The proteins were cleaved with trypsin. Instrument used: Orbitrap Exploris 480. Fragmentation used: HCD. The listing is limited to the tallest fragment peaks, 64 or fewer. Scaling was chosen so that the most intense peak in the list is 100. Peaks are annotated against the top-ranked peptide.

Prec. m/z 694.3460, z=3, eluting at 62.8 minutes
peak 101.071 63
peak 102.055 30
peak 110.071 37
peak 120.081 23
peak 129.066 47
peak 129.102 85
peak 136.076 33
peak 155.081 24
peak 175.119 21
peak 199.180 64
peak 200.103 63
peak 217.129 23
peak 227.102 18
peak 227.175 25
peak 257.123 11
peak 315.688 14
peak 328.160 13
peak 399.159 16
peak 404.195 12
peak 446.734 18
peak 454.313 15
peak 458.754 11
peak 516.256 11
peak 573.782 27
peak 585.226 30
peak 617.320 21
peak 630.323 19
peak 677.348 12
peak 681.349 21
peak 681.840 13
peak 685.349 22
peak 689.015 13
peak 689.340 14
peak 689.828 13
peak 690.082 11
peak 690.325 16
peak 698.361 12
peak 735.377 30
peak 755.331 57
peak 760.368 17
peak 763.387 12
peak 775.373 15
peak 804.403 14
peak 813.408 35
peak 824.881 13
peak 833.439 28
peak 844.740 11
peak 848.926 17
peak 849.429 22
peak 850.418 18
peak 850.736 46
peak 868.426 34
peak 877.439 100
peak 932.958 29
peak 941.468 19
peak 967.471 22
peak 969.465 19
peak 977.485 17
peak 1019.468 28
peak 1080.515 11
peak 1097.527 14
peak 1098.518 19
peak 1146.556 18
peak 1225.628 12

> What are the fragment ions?
y3 399.159; y5 585.226; y7 755.331; y8 868.426; y9 969.465; y10 1097.527; y11 1225.628; y13++ 698.361; y15++ 813.408; y16++ 848.926; y17++ 877.439; y18++ 941.468; b2 129.066; b3 200.103; b4 328.160; y15-H2O++ 804.403; y18-NH3++ 932.958; b11-NH3 967.471; a2 101.071; int AQG 257.123; imm. E 102.055; imm. H 110.071; y16++ 13C 849.429

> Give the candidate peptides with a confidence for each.
GAAQGATEAVKQTLGLGEHDQ, secure, 99%

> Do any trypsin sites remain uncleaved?
Count: 1. Location: after K11.

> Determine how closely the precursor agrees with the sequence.
The calculated m/z equals 694.3468; accordingly, the error equals -1.1 ppm.

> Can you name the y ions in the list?
y3, y5, y7, y8, y9, y10, y11, y13, y15, y16, y17 and y18.